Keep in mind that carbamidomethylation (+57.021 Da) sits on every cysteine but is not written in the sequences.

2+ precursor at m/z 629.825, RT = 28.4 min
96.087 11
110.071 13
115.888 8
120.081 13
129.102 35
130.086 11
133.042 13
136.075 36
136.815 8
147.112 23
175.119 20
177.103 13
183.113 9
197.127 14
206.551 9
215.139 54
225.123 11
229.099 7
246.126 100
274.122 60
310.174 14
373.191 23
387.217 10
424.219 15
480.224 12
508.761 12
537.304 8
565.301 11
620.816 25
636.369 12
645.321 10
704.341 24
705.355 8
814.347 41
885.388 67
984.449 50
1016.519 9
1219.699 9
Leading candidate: ELGADHVINYK
Confidence in the match: almost certain
Other possibilities: none found
Modifications: none; Elemental formula: C56H87N15O18; Monoisotopic mass: 1257.6354 Da; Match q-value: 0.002; Protein match: Enoyl reductase (ER) domain-containing protein (ASPBRDRAFT_126966, A0A1L9UHT2); Residues: 208-218; Taxon: Aspergillus brasiliensis
Fragment matches:
* 110.071 = imm(H)
* 129.102 = y1-H2O
* 130.086 = y1-NH3
* 136.075 = imm(Y)
* 147.112 = y1
* 215.139 = a2
* 225.123 = b2-H2O
* 310.174 = y2
* 387.217 = y6 2+
* 424.219 = y3
* 508.761 = y9 2+
* 537.304 = y4
* 565.301 = y10 2+
* 620.816 = precursor-H2O 2+
* 636.369 = y5
* 704.341 = b7-H2O
* 1016.519 = y9
Probable second peptide in the scan: CLVAGTSAYCR/2 at m/z 629.29, with y1 175.119, b2 274.122, b3 373.191, y7 814.347, y8 885.388, y9 984.449

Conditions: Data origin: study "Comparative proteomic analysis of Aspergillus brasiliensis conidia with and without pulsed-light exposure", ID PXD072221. Sample source (organism): Aspergillus brasiliensis CBS 101740. Conditions of this sample: strain: CBS 101740; material: conidia; treatment: pulsed light; dose: 1.24 J/cm2. Peptides were produced with trypsin as the protease. For these measurements the instrument was Q Exactive HF.